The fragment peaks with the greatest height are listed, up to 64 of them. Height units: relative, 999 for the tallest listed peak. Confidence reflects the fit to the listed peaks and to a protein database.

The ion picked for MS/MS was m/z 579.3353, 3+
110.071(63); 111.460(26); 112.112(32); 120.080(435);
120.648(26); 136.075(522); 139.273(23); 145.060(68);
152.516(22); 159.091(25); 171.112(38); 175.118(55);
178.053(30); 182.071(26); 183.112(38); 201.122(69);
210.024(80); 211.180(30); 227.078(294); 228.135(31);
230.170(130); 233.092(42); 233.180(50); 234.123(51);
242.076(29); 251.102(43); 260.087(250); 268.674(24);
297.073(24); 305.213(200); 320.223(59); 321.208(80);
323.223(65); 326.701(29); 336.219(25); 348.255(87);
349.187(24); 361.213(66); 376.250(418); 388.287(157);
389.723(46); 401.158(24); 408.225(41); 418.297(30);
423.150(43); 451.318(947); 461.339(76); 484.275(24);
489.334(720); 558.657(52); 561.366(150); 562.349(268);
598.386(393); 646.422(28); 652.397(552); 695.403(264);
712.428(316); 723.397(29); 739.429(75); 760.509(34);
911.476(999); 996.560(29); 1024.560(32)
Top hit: [TMTpro]-AIYSGDLNFK[TMTpro]
Confidence: 99%
Alternative assignments: n/a
Mods: a TMTpro tag on the N-terminus and a TMTpro tag on K10
Elemental formula: C68[13C]14H128N14[15N]4O22
Mass error: +2.2 ppm
Intensity explained: 73%
Bonds covered: 8 of 9
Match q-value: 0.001
Order taken from the database: G5-D6
Fragment annotation:
| m/z | ion |
|---|---|
| 120.080 | imm F |
| 136.075 | imm Y |
| 145.060 | int. SG |
| 228.135 | int. LN |
| 233.092 | int. YS-H2O |
| 242.076 | int. SGD-H2O |
| 251.102 | int. YS |
| 260.087 | int. SGD |
| 305.213 | cleaved tag |
| 348.255 | a1 |
| 376.250 | b1 |
| 423.150 | int. YSGD |
| 451.318 | y1 |
| 461.339 | a2 |
| 489.334 | b2 |
| 598.386 | y2 |
| 652.397 | b3 |
| 695.403 | y3-NH3 |
| 712.428 | y3 |
| 739.429 | b4 |
| 911.476 | b6 |
| 996.560 | a7 |
| 1024.560 | b7 |

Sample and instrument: Digestion enzyme: trypsin. Spectra from Orbitrap Exploris 480. The software merged each recognised isotope cluster into one peak at charge 1.